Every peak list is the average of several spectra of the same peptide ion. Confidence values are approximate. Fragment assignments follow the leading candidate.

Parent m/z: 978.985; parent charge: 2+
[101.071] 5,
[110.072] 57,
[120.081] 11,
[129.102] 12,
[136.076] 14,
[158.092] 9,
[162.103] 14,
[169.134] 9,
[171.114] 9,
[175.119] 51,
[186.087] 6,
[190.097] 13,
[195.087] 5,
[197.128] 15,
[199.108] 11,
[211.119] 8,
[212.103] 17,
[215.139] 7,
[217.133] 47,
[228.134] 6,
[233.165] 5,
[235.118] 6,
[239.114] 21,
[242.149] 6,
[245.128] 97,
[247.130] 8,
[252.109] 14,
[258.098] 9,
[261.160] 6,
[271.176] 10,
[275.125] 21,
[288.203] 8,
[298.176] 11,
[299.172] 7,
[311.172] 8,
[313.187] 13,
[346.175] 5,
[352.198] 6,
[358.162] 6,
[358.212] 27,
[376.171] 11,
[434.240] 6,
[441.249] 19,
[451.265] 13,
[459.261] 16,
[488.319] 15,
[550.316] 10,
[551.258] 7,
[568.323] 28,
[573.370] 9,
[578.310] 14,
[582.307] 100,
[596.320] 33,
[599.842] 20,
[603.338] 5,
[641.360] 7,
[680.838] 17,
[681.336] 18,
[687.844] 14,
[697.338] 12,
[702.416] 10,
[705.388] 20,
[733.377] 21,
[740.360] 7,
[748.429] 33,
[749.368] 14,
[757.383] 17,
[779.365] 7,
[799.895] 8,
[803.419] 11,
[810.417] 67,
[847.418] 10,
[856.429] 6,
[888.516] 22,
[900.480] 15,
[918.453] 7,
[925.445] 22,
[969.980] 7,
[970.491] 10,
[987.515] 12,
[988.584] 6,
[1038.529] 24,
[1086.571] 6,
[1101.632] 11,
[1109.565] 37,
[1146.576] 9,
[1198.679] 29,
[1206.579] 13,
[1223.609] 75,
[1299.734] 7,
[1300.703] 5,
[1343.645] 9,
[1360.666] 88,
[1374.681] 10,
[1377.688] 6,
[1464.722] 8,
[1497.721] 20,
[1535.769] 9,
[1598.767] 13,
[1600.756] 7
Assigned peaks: y4 582.307, b2 245.128, y6 810.417, imm(H) 110.072, y1 175.119, a2 217.133, y9 1109.565, b5 596.320, a5 568.323, b3 358.212, y8 1038.529, y7 925.445, internal-TH 239.114, b6 733.377, internal-HH 275.125, a6 705.388, b4-H2O 441.249, y11^2+ 681.336, b4 459.261, internal-IT-H2O 197.128, imm(Y) 136.076, b5-H2O 578.310, y3 451.265, y10-H2O 1206.579, y5 697.338, imm(F) 120.081, internal-THH 376.171, y2-NH3 271.176, p-H2O^2+ isotope 970.491, y1-NH3 158.092, y11-H2O 1343.645, internal-TH-CO 211.119, internal-HH-CO 247.130, y2 288.203, p-H2O^2+ 969.980, internal-IT 215.139, y3-NH3 434.240, internal-THH-H2O 358.162, internal-FI 261.160, internal-ITH 352.198, internal-FI-CO 233.165
Sequence: PFITHHN(deam)ALDLDMYLR (confident)
Modified residues: deamidation on N7 | Intensity explained: 54% | Backbone bonds with an ion: 14 of 15 | Residues whose order the peaks leave open: P1-F2

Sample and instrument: Taxonomy: Escherichia coli. Method used for fragmentation: HCD.